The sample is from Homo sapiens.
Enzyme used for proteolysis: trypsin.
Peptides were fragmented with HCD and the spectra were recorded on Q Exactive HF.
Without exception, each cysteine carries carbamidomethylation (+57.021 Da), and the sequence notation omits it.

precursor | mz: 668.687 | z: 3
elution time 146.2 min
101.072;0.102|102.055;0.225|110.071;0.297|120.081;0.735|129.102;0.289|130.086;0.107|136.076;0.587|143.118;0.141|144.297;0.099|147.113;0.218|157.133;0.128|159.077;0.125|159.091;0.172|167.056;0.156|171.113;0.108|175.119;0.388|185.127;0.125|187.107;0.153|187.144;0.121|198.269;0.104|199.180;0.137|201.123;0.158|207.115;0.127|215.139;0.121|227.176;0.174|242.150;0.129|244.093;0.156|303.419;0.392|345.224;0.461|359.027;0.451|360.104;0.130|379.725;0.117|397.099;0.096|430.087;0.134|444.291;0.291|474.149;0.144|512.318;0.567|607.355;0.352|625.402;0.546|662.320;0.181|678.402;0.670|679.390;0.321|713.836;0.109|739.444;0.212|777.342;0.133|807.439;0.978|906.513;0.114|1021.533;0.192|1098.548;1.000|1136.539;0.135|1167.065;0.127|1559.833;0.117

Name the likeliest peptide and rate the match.
RLEIINEDDVEAYVGLR - very strong

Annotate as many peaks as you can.
m/z 102.055: Imm-E
m/z 136.076: Imm-Y
m/z 143.118: GL-CO internal
m/z 171.113: GL internal
m/z 175.119: y1
m/z 199.180: II-CO internal
m/z 227.176: II internal
m/z 244.093: NE internal
m/z 345.224: y3
m/z 360.104: EDD internal
m/z 444.291: y4
m/z 474.149: NEDD internal
m/z 512.318: b4
m/z 607.355: y5
m/z 625.402: b5
m/z 678.402: y6
m/z 739.444: b6
m/z 807.439: y7
m/z 906.513: y8
m/z 1021.533: y9
m/z 1098.548: b9
m/z 1136.539: y10